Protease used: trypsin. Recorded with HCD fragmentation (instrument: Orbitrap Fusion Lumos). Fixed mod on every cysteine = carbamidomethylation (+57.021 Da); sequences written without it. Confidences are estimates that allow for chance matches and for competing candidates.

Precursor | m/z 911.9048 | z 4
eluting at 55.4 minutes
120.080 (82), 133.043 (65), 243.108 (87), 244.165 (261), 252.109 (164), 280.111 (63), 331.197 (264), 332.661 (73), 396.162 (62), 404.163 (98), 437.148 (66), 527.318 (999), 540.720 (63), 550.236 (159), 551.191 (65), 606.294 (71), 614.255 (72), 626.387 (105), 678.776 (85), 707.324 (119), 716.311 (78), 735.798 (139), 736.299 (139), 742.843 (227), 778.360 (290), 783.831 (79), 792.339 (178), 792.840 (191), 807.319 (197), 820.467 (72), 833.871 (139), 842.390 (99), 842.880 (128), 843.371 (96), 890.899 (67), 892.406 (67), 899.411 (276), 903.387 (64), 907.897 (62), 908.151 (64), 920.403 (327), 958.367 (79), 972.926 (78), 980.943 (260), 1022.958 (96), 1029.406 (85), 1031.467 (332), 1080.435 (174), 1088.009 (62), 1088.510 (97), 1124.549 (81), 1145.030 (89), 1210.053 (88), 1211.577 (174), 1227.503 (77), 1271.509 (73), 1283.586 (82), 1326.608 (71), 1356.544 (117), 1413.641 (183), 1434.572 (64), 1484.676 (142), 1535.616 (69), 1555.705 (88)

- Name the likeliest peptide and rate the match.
  NHSGPGPCICFENLTYNQAASDSGSCGHVPVSPK
Conf.: 99%

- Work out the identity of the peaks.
  120.080 (immonium F), 133.043 (immonium C(cam)), 243.108 (NQ internal), 244.165 (y2+), 252.109 (b2+), 331.197 (y3+), 396.162 (b4+), 404.163 (b8++), 437.148 (CFE internal), 527.318 (y5+), 540.720 (b10++), 550.236 (b6+), 551.191 (CFEN internal), 606.294 (y12++), 614.255 (b11++), 626.387 (y6+), 678.776 (b12++), 707.324 (y14++), 735.798 (b13++), 736.299 (b13++ 13C), 742.843 (y15++), 778.360 (y16++), 783.831 (b14-NH3++), 792.339 (b14++), 792.840 (b14++ 13C), 807.319 (b8+), 820.467 (y8+), 842.390 (y17++), 890.899 (y18-NH3++), 892.406 (a9+), 899.411 (y18++), 920.403 (b9+), 980.943 (y19++), 1022.958 (y20-NH3++), 1031.467 (y20++), 1080.435 (b10+), 1088.009 (y21++), 1088.510 (y21++ 13C), 1124.549 (y11+), 1145.030 (y22++), 1211.577 (y12+), 1227.503 (b11+), 1326.608 (y13+), 1356.544 (b12+), 1413.641 (y14+), 1484.676 (y15+), 1555.705 (y16+)

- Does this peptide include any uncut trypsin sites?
  There are none.

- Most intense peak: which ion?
  For m/z 527.318, the assignment is y5+: the last 5 residues (PVSPK), charge 1+.

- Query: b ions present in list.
  b2, b4, b6, b8, b9, b10, b11, b12, b13 and b14.